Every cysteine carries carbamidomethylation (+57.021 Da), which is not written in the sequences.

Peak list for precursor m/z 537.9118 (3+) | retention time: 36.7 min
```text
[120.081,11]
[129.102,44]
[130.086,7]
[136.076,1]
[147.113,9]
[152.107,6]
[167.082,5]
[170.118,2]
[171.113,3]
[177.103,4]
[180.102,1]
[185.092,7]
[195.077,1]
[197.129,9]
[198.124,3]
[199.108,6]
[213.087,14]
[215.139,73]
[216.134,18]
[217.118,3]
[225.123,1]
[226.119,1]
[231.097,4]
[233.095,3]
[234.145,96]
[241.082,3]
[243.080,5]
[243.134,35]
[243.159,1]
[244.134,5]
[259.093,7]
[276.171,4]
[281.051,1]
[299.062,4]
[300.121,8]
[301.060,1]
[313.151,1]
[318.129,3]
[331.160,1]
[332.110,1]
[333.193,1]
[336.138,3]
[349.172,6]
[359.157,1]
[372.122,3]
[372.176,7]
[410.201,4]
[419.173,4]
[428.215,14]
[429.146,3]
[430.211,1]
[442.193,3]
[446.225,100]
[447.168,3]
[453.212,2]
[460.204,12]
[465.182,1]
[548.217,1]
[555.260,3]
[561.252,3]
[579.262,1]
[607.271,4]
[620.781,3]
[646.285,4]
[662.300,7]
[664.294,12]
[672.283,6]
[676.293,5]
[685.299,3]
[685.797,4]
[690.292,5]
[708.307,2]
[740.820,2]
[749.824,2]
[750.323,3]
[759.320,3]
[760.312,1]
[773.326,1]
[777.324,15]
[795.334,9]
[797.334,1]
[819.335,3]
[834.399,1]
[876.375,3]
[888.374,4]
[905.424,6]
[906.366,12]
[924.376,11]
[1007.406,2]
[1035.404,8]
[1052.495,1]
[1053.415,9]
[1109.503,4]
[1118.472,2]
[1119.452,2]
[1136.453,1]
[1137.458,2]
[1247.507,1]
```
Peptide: LEEMGFKDTDPDSK
Reliability: 99%
Other candidates: none close
Formula: C68H106N16O27S; Monoisotopic mass: 1610.7134 Da; Error: +0.1 ppm; Intensity explained: 74%; Backbone bonds with an ion: 13 of 13; Precursor neutral mass: 1610.714 Da; Order taken from the database: none
Annotation: 120.08 is imm. F, 129.10 is y1-H2O, 130.09 is y1-NH3, 147.11 is y1, 185.09 is DP-CO internal, 213.09 is DP internal, 215.14 is a2, 216.13 is y2-H2O, 217.12 is y2-NH3, 225.12 is b2-H2O, 231.10 is EE-CO internal, 234.15 is y2, 241.08 is EE-H2O internal, 243.13 is b2, 259.09 is EE internal, 276.17 is FK internal, 300.12 is PDS internal, 331.16 is y3-H2O, 332.11 is DTD internal, 333.19 is GFK internal, 336.14 is MGF internal, 349.17 is y3, 372.18 is b3, 428.22 is y4-H2O, 446.23 is y4, 453.21 is y8++, 460.20 is KDTD internal, 465.18 is EMGF internal, 555.26 is y10++, 561.25 is y5, 620.78 is y11++, 662.30 is y6, 676.29 is y12-H2O++, 685.30 is y12++, 685.80 is y12++ M+1, 740.82 is y13-H2O++, 749.82 is y13++, 750.32 is y13++ M+1, 759.32 is y7-H2O, 777.32 is y7, 905.42 is y8, 1052.50 is y9, 1109.50 is y10

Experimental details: Taxonomy: Homo sapiens. The protein sample was treated with trypsin for digestion. Acquired with HCD fragmentation.